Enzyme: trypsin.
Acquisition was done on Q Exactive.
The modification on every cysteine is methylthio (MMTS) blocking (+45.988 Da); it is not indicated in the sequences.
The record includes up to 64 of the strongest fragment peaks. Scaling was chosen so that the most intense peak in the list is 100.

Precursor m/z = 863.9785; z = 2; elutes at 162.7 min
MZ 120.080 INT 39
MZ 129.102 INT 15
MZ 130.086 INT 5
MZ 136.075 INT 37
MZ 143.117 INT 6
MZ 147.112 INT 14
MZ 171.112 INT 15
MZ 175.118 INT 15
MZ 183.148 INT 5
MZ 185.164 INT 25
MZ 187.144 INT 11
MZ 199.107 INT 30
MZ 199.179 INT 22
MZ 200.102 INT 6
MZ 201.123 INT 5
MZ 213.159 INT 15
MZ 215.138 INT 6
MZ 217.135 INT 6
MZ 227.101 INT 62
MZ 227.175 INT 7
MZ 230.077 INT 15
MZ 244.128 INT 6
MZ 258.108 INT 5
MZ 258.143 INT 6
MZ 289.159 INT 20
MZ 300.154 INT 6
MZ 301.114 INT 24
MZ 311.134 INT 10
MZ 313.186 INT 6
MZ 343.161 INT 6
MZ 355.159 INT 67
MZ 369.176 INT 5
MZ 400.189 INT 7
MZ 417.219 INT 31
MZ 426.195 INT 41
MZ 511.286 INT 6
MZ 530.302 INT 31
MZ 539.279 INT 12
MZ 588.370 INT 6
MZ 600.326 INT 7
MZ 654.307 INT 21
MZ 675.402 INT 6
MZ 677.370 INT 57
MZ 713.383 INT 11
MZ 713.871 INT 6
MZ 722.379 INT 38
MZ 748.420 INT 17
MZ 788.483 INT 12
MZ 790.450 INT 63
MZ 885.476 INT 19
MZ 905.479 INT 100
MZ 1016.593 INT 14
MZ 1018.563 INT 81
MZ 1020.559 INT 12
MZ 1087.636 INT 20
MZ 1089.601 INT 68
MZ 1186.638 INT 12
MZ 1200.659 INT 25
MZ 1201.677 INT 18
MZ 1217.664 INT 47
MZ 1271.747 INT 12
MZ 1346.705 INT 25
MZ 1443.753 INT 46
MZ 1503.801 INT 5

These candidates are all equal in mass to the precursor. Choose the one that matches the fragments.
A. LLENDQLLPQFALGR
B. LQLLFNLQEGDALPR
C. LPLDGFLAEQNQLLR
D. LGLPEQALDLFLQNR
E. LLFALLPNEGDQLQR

Final answer: D, LGLPEQALDLFLQNR. Matched b and y ions: 2 for A, 1 for B, 1 for C, 14 for D and 3 for E.

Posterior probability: 0.99
What each peak is: 120.080 (immonium F) | 143.117 (a2) | 171.112 (b2) | 175.118 (y1) | 199.107 (internal-PE-CO) | 200.102 (internal-QA) | 227.101 (internal-PE) | 258.108 (internal-EQ) | 289.159 (y2) | 300.154 (internal-ALD) | 313.186 (internal-QAL) | 355.159 (internal-PEQ) | 400.189 (y3-NH3) | 417.219 (y3) | 426.195 (internal-PEQA) | 530.302 (y4) | 539.279 (internal-PEQAL) | 600.326 (y10-H2O++) | 654.307 (internal-PEQALD) | 677.370 (y5) | 713.871 (y12-NH3++) | 722.379 (y12++) | 790.450 (y6) | 905.479 (y7) | 1018.563 (y8) | 1089.601 (y9) | 1217.664 (y10) | 1346.705 (y11) | 1443.753 (y12)
Probably co-isolated: LGSAQALAEVISGLGLTK [z=2] - 147.112 (y1) | 258.143 (b3) | 588.370 (y6) | 675.402 (y7) | 788.483 (y8) | 1016.593 (y10) | 1087.636 (y11) | 1271.747 (y13)